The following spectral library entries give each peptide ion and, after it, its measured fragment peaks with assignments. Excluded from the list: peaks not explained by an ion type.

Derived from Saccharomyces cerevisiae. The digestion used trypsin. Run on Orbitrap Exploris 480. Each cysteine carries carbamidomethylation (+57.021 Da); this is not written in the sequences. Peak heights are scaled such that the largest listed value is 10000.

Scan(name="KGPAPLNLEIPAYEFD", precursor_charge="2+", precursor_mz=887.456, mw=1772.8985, peak_list=[(102.055, 276, "imm. E"), (120.081, 3333, "imm. F"), (134.045, 412, "y1"), (136.076, 2052, "imm. Y"), (169.098, 1698, "b2-NH3"), (265.120, 378, "internal-YE-CO"), (281.113, 2510, "y2"), (293.113, 1384, "internal-YE"), (325.185, 272, "internal-PLN"), (332.161, 1770, "internal-PAY"), (460.759, 402, "b9²⁺"), (461.204, 3081, "internal-PAYE"), (565.831, 629, "b11²⁺"), (567.315, 588, "internal-PLNLE"), (573.216, 531, "y4"), (608.274, 554, "internal-PAYEF"), (661.358, 493, "b7-NH3"), (741.310, 2024, "y6"), (791.480, 660, "b8"), (892.531, 357, "a9"), (920.523, 2644, "b9"), (1005.615, 1696, "a10"), (1016.580, 678, "b10-NH3"), (1033.606, 10000, "b10"), (1173.691, 435, "a12"), (1201.689, 2441, "b12"), (1364.766, 876, "b13"), (1493.800, 1659, "b14")])
ID confidence: 99%

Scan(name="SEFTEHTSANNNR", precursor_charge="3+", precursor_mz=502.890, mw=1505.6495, peak_list=[(102.055, 1267, "imm. E"), (110.071, 4094, "imm. H"), (120.081, 3839, "imm. F"), (175.120, 1172, "y1"), (189.087, 10000, "a2"), (217.082, 5753, "b2"), (221.129, 1082, "internal-FT-CO"), (231.114, 1875, "internal-FT-H2O"), (249.096, 600, "internal-EH-H2O"), (249.125, 968, "internal-FT"), (267.109, 1728, "internal-EH"), (368.158, 1202, "internal-TEH"), (403.206, 896, "y3"), (448.210, 5451, "y8-H2O²⁺"), (457.214, 3454, "y8²⁺"), (512.731, 2037, "y9-H2O²⁺"), (515.227, 780, "internal-FTEH"), (517.246, 1676, "y4"), (563.753, 931, "y10-NH3²⁺"), (572.260, 2459, "y10²⁺"), (588.283, 2233, "y5"), (636.789, 1889, "y11-H2O²⁺"), (645.794, 5170, "y11²⁺"), (675.316, 7649, "y6"), (758.360, 1392, "y7-H2O"), (776.364, 9859, "y7"), (913.425, 2403, "y8"), (1042.466, 1628, "y9")])
ID confidence: 99%